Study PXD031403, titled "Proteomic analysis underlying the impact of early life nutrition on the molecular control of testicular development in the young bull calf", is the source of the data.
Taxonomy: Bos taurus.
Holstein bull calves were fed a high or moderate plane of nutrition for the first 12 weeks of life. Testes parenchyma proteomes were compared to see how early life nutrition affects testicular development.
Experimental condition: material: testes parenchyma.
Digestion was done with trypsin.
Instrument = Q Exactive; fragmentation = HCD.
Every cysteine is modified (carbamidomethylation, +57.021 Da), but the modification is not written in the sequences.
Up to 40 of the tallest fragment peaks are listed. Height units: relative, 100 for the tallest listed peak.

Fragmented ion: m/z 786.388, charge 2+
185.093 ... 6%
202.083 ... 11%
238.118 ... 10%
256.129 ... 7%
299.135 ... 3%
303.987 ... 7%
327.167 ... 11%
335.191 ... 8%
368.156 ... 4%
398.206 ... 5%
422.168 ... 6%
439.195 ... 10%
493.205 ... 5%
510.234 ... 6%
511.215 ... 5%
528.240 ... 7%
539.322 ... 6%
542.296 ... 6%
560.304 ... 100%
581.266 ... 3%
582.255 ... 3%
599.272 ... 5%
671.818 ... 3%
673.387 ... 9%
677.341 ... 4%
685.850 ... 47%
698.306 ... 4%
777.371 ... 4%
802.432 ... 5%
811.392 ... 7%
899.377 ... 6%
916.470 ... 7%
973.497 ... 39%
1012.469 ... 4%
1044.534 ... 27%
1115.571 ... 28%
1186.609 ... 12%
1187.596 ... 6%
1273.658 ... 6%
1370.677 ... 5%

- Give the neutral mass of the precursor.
  Multiplying (m/z − 1.00728) by 2 gives a neutral mass of 1570.761 Da.

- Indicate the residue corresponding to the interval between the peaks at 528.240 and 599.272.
  The two peaks differ by 71.032; this matches alanine (A), residue mass 71.037.

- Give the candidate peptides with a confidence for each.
  * SNPSAAAGNEIPGASTK (very strong, 99%)

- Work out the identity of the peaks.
  185.093 is PS internal | 202.083 is b2 | 238.118 is PSA-H2O internal | 256.129 is PSA internal | 299.135 is b3 | 327.167 is PSAA internal | 335.191 is y3 | 368.156 is b4-H2O | 398.206 is PSAAA internal | 439.195 is b5-H2O | 510.234 is b6-H2O | 511.215 is b6-NH3 | 528.240 is b6 | 542.296 is y6-H2O | 560.304 is y6 | 581.266 is b7-H2O | 582.255 is b7-NH3 | 599.272 is b7 | 673.387 is y7 | 677.341 is y15-NH3(2+) | 685.850 is y15(2+) | 802.432 is y8 | 899.377 is b10 | 916.470 is y9 | 973.497 is y10 | 1012.469 is b11 | 1044.534 is y11 | 1115.571 is y12 | 1186.609 is y13 | 1370.677 is y15

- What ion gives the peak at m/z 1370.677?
  At m/z 1370.677: y15, corresponding to the last 15 residues (PSAAAGNEIPGASTK), charge 1+.

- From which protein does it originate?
  Tight junction protein 2 (TJP2, A0A3Q1NJS7), residues 1001 to 1017.